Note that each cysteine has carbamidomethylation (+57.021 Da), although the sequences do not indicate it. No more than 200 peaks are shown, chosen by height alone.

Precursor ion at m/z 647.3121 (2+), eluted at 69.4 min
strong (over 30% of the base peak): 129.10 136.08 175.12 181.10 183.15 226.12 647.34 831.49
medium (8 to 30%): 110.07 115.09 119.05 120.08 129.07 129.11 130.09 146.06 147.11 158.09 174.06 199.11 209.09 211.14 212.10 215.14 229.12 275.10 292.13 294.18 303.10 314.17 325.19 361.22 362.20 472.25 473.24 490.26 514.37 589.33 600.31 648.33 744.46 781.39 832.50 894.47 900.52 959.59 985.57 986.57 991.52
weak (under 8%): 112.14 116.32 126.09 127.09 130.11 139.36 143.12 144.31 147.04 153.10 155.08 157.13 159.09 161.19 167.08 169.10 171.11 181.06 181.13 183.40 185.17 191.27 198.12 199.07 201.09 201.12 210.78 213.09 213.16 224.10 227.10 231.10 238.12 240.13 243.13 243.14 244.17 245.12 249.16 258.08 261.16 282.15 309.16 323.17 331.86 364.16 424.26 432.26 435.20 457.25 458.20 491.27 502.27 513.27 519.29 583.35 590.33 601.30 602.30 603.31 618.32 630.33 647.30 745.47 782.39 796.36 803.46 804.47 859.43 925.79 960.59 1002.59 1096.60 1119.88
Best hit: [Acetyl]-MEPLYQQTNK
Confidence: 99%
Other possibilities: none
Formula: C56H88N14O19S
Theoretical neutral mass: 1292.6071 Da
Protein match: Golgi SNAP receptor complex member 2 (Gosr2, O35166)
Taxon: Mus musculus
Precursor neutral mass: 1292.610 Da
Fragment ions:
129.10,y1-H2O
130.09,y1-NH3
130.11,y1-H2O iso1
136.08,immonium Y
146.06,a1
147.11,y1
174.06,b1
243.14,y2-H2O
261.16,y2
275.10,a2
303.10,b2
362.20,y3
472.25,y4-H2O
473.24,y4-NH3
490.26,y4
491.27,y4 iso1
502.27,internal-PLYQ
600.31,y5-H2O
601.30,y5-NH3
618.32,y5
630.33,internal-PLYQQ
781.39,y6
782.39,y6 iso1
894.47,y7
991.52,y8

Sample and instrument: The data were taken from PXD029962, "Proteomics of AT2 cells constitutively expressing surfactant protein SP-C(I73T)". The specimen is from Mus musculus. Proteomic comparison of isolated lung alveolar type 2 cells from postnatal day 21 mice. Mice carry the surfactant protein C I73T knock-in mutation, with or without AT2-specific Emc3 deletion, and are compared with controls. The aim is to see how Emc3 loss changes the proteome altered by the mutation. The sample: strain: C57BL/6J; material: isolated lung alveolar type 2 cells; genotype: wild type (WT/CreERT). Digest: trypsin. Spectra were recorded on Q Exactive HF using HCD fragmentation.